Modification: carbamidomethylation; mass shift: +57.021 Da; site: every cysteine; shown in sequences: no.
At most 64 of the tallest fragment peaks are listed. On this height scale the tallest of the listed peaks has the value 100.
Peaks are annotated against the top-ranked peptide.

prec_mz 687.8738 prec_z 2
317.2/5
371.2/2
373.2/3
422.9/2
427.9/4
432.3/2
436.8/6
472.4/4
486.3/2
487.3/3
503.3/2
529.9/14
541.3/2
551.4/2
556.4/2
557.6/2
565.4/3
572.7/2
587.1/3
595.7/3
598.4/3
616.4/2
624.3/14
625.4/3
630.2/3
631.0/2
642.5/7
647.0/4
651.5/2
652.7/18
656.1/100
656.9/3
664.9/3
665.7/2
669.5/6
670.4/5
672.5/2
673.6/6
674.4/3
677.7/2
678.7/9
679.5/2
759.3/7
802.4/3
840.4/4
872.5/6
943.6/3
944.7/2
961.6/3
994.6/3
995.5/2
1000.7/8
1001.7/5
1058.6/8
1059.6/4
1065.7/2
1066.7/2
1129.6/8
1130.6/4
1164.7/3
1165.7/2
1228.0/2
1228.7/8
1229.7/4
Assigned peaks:
y3 317.2
y4 432.3
y5 503.3
y6 616.4
y8 802.4
b8 872.5
b9 943.6
b10 1058.6
b10++ 529.9
b11 1129.6
b12 1228.7
y5-NH3 486.3
y6-H2O 598.4
y7-H2O 669.5
p-H2O++ 678.7
b9 M+1 944.7
b10 M+1 1059.6
b11 M+1 1130.6
b12 M+1 1229.7
Possible sequences: {"M[Oxidation]LRGVDALADAVK": "99%"}
Elemental formula: C58H103N17O19S
Error: -0.5 ppm
Bonds covered: 7 of 12
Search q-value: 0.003
Observed mass: 1373.733 Da
Cleavage: one end was not made by the enzyme
Residues the ladder does not order: M1-V5, D6-A7

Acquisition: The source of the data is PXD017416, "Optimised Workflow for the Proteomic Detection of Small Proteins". The sample derives from Bacillus subtilis subsp. subtilis str. 168. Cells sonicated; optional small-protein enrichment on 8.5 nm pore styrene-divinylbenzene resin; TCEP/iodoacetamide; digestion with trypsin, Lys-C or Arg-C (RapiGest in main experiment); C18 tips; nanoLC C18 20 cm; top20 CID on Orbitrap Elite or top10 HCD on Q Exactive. Sample conditions: strain: 168 trp+; material: cells (intracellular proteins); extract: Lys-C digest; method: LTQ Orbitrap Elite, CID. Cleavage enzyme: trypsin. Fragmentation | CID. Fragments were measured at unit resolution, so match them within 0.5 m/z.